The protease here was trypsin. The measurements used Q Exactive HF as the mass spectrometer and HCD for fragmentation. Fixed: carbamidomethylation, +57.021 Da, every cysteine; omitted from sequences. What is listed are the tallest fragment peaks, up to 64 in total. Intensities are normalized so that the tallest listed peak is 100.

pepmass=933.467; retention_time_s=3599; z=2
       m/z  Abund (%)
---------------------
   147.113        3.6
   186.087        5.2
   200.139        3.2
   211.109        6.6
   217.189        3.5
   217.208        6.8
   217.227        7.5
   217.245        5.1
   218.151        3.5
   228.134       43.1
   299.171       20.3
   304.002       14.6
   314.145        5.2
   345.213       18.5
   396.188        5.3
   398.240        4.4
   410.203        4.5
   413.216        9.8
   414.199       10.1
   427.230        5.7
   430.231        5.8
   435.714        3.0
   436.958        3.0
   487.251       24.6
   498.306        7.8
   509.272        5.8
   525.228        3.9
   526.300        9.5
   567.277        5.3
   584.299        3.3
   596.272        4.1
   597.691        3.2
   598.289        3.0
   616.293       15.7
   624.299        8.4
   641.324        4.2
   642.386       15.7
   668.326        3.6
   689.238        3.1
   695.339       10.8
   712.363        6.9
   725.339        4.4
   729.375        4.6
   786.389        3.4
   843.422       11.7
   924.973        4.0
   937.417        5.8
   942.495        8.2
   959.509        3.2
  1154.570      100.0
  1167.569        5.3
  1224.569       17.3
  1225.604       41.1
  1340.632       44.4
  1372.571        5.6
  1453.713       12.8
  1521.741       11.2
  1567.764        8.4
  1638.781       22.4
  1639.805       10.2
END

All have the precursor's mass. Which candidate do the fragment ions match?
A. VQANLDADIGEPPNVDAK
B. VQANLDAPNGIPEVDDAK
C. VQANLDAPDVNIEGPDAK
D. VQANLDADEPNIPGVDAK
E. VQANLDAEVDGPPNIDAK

The answer is C. For the b and y ions, the match counts are 14 for A, 14 for B, 20 for C, 14 for D and 14 for E.

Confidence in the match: confident
Marked peaks:
ion	m/z
y11	1154.570
y13	1340.632
b2	228.134
y12	1225.604
y5	487.251
y16	1638.781
b3	299.171
y6	616.293
y14	1453.713
y8	843.422
b7-NH3	695.339
internal ANLD	414.199
b4	413.216
b5	526.300
b6-NH3	624.299
y15	1567.764
y9	942.495
a5	498.306
b7	712.363
b2-NH3	211.109
y4	430.231
b5-NH3	509.272
internal QANL	427.230
b4-NH3	396.188
internal QAN	314.145
internal AN	186.087
y7	729.375
b6	641.324
internal PDVNIE	668.326
y1	147.113
y2	218.151
a2	200.139
y6-H2O	598.289